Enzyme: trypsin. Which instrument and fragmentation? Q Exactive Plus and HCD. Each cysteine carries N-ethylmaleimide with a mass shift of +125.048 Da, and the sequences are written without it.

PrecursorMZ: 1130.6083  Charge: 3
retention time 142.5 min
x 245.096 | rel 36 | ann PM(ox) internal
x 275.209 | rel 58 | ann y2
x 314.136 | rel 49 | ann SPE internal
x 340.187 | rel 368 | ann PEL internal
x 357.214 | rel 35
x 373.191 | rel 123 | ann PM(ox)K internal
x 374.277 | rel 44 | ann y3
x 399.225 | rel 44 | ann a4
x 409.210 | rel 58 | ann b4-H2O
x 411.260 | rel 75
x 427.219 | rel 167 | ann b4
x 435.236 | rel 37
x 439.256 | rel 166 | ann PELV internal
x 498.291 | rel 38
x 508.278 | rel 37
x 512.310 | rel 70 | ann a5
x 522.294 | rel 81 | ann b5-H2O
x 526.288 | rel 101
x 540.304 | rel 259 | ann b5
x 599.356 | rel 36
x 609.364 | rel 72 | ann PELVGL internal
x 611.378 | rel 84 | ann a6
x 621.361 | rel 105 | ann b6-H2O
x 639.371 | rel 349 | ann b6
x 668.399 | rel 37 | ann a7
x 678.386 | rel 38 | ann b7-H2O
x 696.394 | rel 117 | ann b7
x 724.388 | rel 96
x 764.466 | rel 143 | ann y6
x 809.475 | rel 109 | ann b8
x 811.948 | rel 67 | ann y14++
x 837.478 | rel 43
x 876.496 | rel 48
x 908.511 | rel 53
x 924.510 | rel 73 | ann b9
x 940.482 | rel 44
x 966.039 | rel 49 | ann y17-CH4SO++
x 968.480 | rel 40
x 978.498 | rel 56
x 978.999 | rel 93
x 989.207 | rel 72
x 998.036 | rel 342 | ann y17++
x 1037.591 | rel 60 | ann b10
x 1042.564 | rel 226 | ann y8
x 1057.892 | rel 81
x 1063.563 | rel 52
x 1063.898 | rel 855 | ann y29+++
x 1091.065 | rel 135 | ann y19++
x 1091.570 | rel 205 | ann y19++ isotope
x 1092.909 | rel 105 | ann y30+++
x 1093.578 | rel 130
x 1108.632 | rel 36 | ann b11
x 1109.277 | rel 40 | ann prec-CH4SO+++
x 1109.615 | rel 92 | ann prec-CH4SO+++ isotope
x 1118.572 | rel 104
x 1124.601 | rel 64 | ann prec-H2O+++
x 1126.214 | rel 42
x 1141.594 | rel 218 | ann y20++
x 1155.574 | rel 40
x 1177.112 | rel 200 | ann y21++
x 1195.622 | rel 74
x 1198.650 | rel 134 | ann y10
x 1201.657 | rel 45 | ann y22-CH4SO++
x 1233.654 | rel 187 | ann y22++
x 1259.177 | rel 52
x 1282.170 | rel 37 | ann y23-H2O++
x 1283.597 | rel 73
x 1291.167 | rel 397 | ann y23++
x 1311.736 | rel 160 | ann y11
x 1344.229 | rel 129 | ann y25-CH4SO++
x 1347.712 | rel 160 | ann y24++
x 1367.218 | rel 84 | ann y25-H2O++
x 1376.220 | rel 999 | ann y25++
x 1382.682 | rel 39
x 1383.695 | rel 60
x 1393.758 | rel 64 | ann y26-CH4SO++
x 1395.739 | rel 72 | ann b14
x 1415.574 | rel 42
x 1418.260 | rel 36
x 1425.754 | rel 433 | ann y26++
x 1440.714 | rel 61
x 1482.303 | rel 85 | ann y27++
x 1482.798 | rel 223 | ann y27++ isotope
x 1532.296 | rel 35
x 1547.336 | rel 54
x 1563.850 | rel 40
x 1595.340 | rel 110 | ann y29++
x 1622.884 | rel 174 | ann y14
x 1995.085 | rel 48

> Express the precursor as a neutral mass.
3388.803 Da, where the mass equals 3 times (m/z − 1.00728).

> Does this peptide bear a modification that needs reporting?
Yes. Modification list: oxidation on M16.

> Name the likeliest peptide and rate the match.
1. LSPELVGLDLATGEPM(ox)KPVDLGVYDNYIVKK (99%)